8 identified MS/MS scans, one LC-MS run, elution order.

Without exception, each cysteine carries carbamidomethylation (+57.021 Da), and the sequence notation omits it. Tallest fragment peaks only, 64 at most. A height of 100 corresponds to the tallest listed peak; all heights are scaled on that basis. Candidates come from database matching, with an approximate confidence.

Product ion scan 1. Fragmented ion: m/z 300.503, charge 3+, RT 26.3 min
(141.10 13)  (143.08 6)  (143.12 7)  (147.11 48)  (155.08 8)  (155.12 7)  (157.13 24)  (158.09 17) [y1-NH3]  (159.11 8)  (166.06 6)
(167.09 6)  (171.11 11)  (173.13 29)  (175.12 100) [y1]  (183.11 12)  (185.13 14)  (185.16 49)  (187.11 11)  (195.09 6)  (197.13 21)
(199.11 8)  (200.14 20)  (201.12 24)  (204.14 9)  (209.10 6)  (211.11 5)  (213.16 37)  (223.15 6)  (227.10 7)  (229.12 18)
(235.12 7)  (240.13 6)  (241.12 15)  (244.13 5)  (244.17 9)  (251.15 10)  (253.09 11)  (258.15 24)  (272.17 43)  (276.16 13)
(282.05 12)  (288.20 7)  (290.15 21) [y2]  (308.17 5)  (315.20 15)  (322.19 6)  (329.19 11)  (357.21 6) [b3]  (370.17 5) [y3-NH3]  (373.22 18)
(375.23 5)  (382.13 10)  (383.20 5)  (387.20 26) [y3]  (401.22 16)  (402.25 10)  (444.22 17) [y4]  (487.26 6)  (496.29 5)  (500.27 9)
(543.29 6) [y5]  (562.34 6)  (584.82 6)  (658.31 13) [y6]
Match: IKDVGPDR [99%]
Calculated monoisotopic mass: 898.4872 Da
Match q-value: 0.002

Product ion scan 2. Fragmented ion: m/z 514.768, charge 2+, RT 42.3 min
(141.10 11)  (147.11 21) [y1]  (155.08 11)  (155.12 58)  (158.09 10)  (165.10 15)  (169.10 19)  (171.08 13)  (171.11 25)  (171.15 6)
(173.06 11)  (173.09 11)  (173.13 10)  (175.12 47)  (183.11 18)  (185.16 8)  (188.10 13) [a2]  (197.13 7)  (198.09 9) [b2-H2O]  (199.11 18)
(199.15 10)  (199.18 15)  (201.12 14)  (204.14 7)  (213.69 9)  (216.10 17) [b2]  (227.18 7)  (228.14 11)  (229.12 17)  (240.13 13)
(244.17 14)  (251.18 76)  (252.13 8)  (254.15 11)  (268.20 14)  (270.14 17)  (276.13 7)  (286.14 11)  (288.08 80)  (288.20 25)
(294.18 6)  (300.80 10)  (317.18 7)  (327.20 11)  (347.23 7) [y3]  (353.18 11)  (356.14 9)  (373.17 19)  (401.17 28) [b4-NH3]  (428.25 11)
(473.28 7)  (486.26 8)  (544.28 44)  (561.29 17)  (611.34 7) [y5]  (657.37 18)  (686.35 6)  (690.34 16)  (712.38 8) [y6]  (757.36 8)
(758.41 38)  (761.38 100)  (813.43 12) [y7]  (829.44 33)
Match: NTTTYTSLK [90%]
Calculated monoisotopic mass: 1027.5186 Da
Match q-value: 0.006

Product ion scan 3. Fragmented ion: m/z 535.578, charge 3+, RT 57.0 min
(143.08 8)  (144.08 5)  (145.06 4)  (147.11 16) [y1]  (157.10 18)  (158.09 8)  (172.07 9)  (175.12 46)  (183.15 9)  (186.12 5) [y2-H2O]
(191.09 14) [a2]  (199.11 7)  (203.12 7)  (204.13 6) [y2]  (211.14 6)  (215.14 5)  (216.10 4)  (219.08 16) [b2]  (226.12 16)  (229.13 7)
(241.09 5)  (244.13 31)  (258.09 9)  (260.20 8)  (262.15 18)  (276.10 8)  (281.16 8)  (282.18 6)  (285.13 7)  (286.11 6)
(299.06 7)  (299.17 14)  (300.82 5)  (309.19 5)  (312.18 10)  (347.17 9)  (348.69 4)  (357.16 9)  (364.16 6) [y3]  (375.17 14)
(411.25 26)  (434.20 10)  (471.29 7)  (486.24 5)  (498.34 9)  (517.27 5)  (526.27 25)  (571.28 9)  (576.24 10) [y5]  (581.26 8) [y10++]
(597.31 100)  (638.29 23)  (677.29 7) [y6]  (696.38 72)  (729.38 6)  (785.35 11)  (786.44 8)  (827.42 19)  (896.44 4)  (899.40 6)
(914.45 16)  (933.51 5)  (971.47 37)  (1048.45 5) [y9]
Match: MSQPLAYHTPDCGK [90%]
Calculated monoisotopic mass: 1603.7123 Da
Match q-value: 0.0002

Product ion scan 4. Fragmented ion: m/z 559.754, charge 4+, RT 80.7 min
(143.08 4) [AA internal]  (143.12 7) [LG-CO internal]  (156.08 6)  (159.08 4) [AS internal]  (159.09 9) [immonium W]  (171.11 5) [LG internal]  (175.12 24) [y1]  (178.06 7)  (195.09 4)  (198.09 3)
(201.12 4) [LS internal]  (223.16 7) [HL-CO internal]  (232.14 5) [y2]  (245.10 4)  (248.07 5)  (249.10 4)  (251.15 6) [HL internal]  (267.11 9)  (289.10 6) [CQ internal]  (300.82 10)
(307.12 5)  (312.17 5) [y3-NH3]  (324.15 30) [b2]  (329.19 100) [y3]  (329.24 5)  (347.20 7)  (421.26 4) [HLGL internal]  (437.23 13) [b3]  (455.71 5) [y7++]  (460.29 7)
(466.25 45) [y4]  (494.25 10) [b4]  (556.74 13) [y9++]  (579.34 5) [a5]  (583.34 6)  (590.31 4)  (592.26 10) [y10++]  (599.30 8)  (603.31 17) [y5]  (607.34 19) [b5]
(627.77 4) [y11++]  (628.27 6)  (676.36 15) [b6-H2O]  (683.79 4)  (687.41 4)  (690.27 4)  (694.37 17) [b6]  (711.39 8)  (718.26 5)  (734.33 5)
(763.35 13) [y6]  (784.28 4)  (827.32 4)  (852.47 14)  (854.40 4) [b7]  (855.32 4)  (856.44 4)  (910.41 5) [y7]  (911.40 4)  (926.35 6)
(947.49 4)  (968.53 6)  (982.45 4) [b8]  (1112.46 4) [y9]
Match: WHLGLSCQAASDFCHHPGR [99%]
Calculated monoisotopic mass: 2234.9851 Da
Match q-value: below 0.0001

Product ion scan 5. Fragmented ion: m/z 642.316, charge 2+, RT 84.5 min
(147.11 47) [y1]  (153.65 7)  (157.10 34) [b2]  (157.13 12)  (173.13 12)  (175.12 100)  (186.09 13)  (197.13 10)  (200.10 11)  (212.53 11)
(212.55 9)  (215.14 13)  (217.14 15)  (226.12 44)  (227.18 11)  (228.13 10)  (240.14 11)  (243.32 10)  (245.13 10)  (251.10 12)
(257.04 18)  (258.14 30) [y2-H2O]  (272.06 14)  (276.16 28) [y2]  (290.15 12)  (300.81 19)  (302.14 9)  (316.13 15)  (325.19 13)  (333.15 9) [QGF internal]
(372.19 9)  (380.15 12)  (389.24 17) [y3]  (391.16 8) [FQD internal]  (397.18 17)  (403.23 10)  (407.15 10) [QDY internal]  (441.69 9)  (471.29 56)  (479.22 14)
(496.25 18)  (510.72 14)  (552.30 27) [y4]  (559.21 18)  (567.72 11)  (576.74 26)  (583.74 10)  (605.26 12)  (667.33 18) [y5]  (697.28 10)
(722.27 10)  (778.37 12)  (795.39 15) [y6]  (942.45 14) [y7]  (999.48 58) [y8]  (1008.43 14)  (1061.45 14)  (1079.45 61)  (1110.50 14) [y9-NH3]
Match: GVQGFQDYIEK [99%]
Calculated monoisotopic mass: 1282.6194 Da
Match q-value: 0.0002

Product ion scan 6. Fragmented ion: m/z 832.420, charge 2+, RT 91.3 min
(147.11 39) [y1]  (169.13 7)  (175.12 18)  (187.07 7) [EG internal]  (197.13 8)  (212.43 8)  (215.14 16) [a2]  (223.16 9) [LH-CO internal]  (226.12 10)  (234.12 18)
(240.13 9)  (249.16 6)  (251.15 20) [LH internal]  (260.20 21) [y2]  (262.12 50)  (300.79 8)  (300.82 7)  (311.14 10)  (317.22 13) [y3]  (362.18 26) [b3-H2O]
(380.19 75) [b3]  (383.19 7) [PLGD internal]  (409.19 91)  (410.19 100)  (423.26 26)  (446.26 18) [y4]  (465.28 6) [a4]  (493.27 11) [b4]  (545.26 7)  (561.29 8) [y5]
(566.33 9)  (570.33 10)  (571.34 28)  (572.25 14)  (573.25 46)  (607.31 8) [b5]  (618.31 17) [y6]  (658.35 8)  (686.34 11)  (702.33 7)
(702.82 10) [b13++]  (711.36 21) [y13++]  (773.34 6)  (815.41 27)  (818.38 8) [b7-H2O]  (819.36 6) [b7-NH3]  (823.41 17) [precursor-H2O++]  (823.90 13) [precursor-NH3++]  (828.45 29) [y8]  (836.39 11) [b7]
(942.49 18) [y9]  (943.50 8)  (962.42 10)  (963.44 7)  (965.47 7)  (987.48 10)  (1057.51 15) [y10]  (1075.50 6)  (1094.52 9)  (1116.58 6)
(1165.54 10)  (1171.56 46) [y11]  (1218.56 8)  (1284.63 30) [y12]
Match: ELHLNDNPLGDEGLK [99%]
Calculated monoisotopic mass: 1662.8213 Da
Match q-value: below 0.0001

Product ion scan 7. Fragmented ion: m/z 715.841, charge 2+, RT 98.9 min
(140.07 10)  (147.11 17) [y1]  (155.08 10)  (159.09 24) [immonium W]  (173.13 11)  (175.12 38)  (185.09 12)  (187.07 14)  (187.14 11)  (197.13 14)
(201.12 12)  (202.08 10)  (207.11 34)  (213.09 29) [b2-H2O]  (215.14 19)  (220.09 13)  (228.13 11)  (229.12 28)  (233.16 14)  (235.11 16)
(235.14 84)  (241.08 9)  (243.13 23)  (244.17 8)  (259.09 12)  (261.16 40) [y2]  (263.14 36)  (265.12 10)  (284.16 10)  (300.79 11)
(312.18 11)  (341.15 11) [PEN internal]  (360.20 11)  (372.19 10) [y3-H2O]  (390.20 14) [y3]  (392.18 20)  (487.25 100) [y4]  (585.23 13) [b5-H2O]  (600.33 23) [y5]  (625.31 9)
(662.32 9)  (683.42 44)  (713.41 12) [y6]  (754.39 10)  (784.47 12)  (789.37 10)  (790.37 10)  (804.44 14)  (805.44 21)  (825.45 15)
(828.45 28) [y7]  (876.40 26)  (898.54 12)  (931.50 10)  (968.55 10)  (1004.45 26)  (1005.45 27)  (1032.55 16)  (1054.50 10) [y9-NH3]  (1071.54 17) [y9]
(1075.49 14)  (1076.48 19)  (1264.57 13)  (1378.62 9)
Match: ETEGWDILPENK [99%]
Calculated monoisotopic mass: 1429.6725 Da
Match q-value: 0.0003

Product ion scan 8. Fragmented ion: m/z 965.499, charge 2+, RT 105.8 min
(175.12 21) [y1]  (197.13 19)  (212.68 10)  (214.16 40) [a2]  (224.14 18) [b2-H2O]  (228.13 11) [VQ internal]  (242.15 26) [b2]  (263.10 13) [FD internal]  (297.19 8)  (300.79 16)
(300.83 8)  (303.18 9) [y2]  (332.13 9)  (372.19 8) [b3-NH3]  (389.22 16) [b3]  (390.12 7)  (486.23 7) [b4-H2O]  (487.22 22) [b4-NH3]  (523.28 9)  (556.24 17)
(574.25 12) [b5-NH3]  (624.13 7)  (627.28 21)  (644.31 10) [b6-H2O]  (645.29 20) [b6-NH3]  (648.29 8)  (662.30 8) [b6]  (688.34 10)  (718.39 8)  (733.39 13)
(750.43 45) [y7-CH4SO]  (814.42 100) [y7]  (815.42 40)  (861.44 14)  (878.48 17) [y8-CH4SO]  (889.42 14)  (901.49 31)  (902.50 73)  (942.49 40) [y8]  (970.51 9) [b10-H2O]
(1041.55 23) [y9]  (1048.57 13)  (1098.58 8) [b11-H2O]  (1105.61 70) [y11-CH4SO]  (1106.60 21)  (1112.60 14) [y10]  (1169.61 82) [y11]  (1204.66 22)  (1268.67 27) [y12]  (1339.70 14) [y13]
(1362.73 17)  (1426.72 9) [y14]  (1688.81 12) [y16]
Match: QLFDSAVGAVQPGPM(+15.99)LQR [99%]
Calculated monoisotopic mass: 1928.9778 Da
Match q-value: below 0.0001

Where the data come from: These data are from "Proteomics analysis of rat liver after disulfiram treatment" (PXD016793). The specimen is from Rattus norvegicus. Liver homogenized in sodium deoxycholate buffer, reduced/alkylated (TCEP, chloroacetamide), trypsin digested, SDB-RPS StageTip cleanup; nanoLC C18 120 min gradient, Q Exactive HF-X DDA top20 HCD positive mode; MaxQuant LFQ. Conditions of this sample: strain: Sprague-Dawley; material: liver; treatment: disulfiram; dose: 100 mg/kg body weight; medium: standard diet; time: 12 weeks. The digest was prepared with trypsin. Method used for fragmentation: HCD.